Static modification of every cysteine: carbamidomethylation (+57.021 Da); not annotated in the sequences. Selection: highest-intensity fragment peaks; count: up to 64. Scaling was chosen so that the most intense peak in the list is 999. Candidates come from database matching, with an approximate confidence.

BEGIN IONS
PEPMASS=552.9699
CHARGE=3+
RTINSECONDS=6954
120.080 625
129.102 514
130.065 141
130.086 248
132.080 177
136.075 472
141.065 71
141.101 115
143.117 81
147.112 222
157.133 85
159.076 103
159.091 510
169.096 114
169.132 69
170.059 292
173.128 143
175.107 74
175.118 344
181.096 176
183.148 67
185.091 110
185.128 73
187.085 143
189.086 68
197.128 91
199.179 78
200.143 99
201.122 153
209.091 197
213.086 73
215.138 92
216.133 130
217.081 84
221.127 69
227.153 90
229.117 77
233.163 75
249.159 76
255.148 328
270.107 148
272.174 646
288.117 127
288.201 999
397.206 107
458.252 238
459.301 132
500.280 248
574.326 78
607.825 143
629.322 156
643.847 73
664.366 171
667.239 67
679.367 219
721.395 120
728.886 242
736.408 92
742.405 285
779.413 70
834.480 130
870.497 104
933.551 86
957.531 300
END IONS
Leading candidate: WIASEISKLEPDLR
Confidence: very strong, 99%
Chemical formula: C75H121N19O23
Calculated monoisotopic mass: 1655.8883 Da
Precursor mass error: -0.2 ppm
Explained intensity: 37%
Backbone bonds with an ion: 9 of 13
From protein: Prostamide/prostaglandin F synthase (prxl2b, A0A671W319)
Protein's organism: Sparus aurata
Measured neutral mass: 1655.888 Da
Residues whose order the peaks leave open: W1-I2, S4-I6, P11-D12
Assignments: 175.12 y1, 288.20 y2, 500.28 y4, 629.32 y5, 742.41 y6, 870.50 y7, 957.53 y8, 643.85 y11²⁺, 679.37 y12²⁺, 458.25 b8²⁺, 272.17 a2, 270.11 internal ASE-H2O, 288.12 internal ASE, 159.09 imm(W)
Further peaks fit a co-eluting peptide: EPPALDVVIFDGVRK (3+), giving 147.11 y1, 459.30 y4, 574.33 y5, 721.40 y6, 834.48 y7, 933.55 y8

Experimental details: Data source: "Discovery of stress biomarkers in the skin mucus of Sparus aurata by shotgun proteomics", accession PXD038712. Species sampled: Sparus aurata. Conditions of this sample: material: skin mucus; treatment: hypoxia. The digesting enzyme was trypsin. Data were collected on Q Exactive.